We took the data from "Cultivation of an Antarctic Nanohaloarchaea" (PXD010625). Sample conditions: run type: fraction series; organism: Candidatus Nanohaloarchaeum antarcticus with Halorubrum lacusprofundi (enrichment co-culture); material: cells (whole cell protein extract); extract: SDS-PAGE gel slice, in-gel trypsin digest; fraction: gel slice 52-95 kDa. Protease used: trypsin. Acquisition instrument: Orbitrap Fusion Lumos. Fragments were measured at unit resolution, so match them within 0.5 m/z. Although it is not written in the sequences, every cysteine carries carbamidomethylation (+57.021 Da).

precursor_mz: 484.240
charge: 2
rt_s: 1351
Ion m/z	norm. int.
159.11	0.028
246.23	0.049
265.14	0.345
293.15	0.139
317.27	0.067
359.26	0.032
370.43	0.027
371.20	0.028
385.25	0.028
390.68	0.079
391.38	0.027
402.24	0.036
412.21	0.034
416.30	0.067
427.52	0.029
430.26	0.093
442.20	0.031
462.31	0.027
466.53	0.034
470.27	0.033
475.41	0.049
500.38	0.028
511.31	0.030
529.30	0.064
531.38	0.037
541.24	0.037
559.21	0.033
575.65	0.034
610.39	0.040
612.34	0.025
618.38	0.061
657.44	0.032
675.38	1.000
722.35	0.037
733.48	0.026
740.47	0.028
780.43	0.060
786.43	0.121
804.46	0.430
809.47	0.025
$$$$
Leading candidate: YEGSDVAVK
ID confidence: almost certain
Calculated mass: 966.4658 Da
Explained peaks:
| m/z | ion |
|---|---|
| 246.23 | y2 +VK |
| 317.27 | y3 +A |
| 416.30 | y4 +V |
| 531.38 | y5 +D |
| 618.38 | y6 +S |
| 675.38 | y7 +G |
| 804.46 | y8 +E |
| 293.15 | b2 +YE |
| 722.35 | b7 |
| 657.44 | y7-H2O |
| 786.43 | y8-H2O |
| 265.14 | a2 |